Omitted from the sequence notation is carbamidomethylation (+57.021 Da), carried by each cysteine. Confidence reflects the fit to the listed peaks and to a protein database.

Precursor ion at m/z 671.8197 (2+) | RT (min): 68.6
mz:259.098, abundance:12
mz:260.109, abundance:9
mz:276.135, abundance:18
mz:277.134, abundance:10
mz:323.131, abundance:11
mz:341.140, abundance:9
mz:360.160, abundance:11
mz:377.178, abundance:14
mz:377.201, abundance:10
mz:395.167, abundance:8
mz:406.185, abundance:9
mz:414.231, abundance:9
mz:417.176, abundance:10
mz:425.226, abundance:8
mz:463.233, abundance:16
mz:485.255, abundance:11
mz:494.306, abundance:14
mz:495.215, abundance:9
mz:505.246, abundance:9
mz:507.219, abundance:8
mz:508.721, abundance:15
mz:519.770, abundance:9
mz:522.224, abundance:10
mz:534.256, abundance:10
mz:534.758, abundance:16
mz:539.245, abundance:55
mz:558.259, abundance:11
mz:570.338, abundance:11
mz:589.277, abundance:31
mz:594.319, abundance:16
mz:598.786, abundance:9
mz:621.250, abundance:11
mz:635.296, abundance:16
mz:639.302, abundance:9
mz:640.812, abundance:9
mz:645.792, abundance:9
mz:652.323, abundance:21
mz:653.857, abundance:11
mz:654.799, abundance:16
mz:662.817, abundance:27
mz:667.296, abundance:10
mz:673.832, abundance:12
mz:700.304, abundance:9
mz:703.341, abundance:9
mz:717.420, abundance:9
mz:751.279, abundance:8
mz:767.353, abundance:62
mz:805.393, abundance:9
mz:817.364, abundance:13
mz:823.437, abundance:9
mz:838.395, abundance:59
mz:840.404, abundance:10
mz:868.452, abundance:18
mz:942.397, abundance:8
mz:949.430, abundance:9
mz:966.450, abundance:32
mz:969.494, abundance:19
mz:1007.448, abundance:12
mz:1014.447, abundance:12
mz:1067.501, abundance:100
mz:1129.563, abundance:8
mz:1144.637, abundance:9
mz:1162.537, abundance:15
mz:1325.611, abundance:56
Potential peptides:
* FQTQADIDNYK: high
Modifications: none
Elemental formula: C59H87N15O21
Error: +3.5 ppm
Observed mass: 1341.625 Da
Cleavage: one end was not made by the enzyme
Peak assignments:
mz:259.098, abundance:12, label:?
mz:260.109, abundance:9, label:?
mz:276.135, abundance:18, label:b2
mz:277.134, abundance:10, label:?
mz:323.131, abundance:11, label:?
mz:341.140, abundance:9, label:?
mz:360.160, abundance:11, label:b3-NH3
mz:377.178, abundance:14, label:b3
mz:377.201, abundance:10, label:?
mz:395.167, abundance:8, label:?
mz:406.185, abundance:9, label:?
mz:414.231, abundance:9, label:?
mz:417.176, abundance:10, label:?
mz:425.226, abundance:8, label:?
mz:463.233, abundance:16, label:?
mz:485.255, abundance:11, label:?
mz:494.306, abundance:14, label:?
mz:495.215, abundance:9, label:?
mz:505.246, abundance:9, label:b4
mz:507.219, abundance:8, label:?
mz:508.721, abundance:15, label:?
mz:519.770, abundance:9, label:?
mz:522.224, abundance:10, label:y4-NH3
mz:534.256, abundance:10, label:y9^2
mz:534.758, abundance:16, label:?
mz:539.245, abundance:55, label:y4
mz:558.259, abundance:11, label:b5-H2O
mz:570.338, abundance:11, label:?
mz:589.277, abundance:31, label:y10-H2O^2
mz:594.319, abundance:16, label:?
mz:598.786, abundance:9, label:?
mz:621.250, abundance:11, label:?
mz:635.296, abundance:16, label:y5-NH3
mz:639.302, abundance:9, label:?
mz:640.812, abundance:9, label:?
mz:645.792, abundance:9, label:?
mz:652.323, abundance:21, label:y5
mz:653.857, abundance:11, label:?
mz:654.799, abundance:16, label:?
mz:662.817, abundance:27, label:p-H2O^2
mz:667.296, abundance:10, label:?
mz:673.832, abundance:12, label:?
mz:700.304, abundance:9, label:?
mz:703.341, abundance:9, label:?
mz:717.420, abundance:9, label:?
mz:751.279, abundance:8, label:?
mz:767.353, abundance:62, label:y6
mz:805.393, abundance:9, label:?
mz:817.364, abundance:13, label:?
mz:823.437, abundance:9, label:?
mz:838.395, abundance:59, label:y7
mz:840.404, abundance:10, label:?
mz:868.452, abundance:18, label:?
mz:942.397, abundance:8, label:?
mz:949.430, abundance:9, label:y8-NH3
mz:966.450, abundance:32, label:y8
mz:969.494, abundance:19, label:?
mz:1007.448, abundance:12, label:?
mz:1014.447, abundance:12, label:?
mz:1067.501, abundance:100, label:y9
mz:1129.563, abundance:8, label:?
mz:1144.637, abundance:9, label:?
mz:1162.537, abundance:15, label:?
mz:1325.611, abundance:56, label:?

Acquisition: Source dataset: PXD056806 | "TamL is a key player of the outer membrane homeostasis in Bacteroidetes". Organism of origin: Flavobacterium johnsoniae. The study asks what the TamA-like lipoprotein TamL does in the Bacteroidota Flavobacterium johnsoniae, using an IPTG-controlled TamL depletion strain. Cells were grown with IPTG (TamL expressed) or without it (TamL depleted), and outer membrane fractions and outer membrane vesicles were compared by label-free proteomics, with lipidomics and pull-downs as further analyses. Outer membrane or OMV proteins digested by FASP with trypsin; nanoLC (C18 Aurora 25 cm, 60 min gradient) on timsTOF Pro with DDA-PASEF. Experimental condition: medium: CYE medium. The proteins underwent trypsin digestion. Spectra were acquired on timsTOF Pro.